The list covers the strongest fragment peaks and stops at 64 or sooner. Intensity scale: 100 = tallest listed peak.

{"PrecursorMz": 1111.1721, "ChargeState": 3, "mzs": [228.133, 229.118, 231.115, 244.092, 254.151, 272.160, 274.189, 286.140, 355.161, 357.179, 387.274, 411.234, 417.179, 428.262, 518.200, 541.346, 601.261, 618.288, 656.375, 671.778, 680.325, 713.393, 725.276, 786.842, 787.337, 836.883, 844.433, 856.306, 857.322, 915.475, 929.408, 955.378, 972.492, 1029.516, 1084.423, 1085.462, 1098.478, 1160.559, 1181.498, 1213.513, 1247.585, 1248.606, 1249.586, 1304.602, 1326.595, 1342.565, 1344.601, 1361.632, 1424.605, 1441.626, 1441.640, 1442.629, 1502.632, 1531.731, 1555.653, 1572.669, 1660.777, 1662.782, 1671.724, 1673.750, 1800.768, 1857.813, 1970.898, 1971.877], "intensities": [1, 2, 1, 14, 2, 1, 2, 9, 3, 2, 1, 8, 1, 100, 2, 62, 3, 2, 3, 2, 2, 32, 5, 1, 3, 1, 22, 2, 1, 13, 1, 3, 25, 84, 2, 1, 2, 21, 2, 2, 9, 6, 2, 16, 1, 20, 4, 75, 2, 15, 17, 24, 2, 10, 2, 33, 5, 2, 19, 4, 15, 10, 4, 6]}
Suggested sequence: DGALNFVDEHDEVMVEGIGGSMGGAMGDIPGVR - 99%
Mods: none | Chemical formula: C139H219N39O50S3 | Calculated mass: 3330.4955 Da | Intensity explained: 91% | Backbone bonds with an ion: 24 of 32 | Protein: Small ribosomal subunit protein uS12 (rps12p, A0A060HJX7) | Organism: Nitrososphaera viennensis | Precursor neutral mass: 3330.494 Da
Labelled peaks: 428.26 [y4] | 1029.52 [y11] | 1361.63 [y15] | 541.35 [y5] | 1572.67 [b14] | 713.39 [y7] | 972.49 [y10] | 1442.63 [b13 isotope] | 844.43 [y8] | 1160.56 [y12] | 1342.57 [b12] | 1671.72 [b15] | 1304.60 [y14] | 1441.63 [b13] | 1800.77 [b16] | 244.09 [b3] | 915.48 [y9] | 1857.81 [b17] | 1531.73 [y17] | 1247.59 [y13] | 286.14 [int(VEG)] | 411.23 [y4-NH3] | 1660.78 [y18] | 1344.60 [y15-NH3] | 1970.90 [b18] | 656.38 [y6] | 601.26 [b6-NH3] | 229.12 [int(EV)] | 1424.61 [b13-NH3] | 274.19 [y2] | 357.18 [b4] | 618.29 [b6] | 671.78 [b12++] | 1555.65 [b14-NH3] | 1098.48 [b10] | 254.15 [int(PGV)] | 1213.51 [b11] | 786.84 [b14++] | 929.41 [b17++] | 228.13 [int(LN)] | 417.18 [int(MVEG)] | 231.12 [int(VM)]

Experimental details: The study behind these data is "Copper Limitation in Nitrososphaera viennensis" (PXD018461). Sample organism: Nitrososphaera viennensis EN76. The sample: strain: EN76; material: cells; treatment: copper limitation (TETA chelator); time: 13 days; extract: TRIzol protein extract. Digestion was done with trypsin. Data acquired on Q Exactive Plus. Fragments with a clear isotope pattern were recalculated as singly charged ions.